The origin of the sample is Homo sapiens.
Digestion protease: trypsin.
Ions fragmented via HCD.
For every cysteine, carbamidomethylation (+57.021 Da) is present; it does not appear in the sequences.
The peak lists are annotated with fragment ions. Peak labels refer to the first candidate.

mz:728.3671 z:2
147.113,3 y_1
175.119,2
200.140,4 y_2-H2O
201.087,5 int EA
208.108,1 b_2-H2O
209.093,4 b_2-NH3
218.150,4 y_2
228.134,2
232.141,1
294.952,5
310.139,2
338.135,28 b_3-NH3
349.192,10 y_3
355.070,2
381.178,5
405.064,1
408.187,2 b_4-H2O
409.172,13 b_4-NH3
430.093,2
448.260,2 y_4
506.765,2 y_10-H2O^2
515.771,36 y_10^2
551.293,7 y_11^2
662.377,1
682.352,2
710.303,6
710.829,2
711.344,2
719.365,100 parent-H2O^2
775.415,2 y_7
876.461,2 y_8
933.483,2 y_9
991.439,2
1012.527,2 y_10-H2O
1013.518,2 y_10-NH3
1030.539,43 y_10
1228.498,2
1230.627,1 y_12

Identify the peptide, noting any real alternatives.
QPEAPGTNNVVMAK, 99%

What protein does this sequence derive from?
Rab proteins geranylgeranyltransferase component A 2 (CHML, P26374), residues 624 to 637.